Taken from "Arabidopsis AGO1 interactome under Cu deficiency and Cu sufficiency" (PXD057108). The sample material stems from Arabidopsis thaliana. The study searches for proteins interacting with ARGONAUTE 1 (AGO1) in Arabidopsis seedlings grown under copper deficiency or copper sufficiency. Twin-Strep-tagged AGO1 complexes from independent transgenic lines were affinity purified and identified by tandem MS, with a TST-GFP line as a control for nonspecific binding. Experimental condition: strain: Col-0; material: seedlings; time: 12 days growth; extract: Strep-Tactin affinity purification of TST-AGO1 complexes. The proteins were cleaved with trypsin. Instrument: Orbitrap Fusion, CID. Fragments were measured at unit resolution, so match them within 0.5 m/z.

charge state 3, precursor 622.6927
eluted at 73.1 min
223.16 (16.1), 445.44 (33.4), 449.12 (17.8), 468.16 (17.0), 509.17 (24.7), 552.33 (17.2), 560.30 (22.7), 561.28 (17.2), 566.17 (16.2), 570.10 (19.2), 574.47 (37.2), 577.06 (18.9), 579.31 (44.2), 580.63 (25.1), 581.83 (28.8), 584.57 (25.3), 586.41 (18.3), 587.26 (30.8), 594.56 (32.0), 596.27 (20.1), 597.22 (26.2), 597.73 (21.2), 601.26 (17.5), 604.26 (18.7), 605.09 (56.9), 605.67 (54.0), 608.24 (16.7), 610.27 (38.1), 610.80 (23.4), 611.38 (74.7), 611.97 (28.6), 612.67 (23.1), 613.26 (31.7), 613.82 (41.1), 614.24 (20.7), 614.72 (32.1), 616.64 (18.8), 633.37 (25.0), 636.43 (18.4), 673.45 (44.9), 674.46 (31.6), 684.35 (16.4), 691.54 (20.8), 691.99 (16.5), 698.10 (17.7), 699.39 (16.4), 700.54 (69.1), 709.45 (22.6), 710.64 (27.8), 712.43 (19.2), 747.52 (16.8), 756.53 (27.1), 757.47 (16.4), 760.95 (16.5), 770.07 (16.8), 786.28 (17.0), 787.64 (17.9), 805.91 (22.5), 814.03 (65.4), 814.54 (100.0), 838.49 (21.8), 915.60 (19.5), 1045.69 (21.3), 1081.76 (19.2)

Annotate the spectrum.
445.44  y4
560.30  y5 +D
673.45  y6 +I
915.60  y8 +EI
579.31  y10(2+) +LE
756.53  y13(2+) +LQL
814.03  y14(2+) +D
468.16  b4
596.27  b5 +Q
709.45  b6 +L
597.22  b10(2+)
223.16  b2-NH3 or y4(2+)

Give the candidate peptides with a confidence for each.
[-17.0265]-QKDLQLLEEIIDKGLK (0.99)

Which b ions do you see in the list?
b4, b5, b6 and b10.

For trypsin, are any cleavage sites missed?
Missed after K2 and K13; count 2.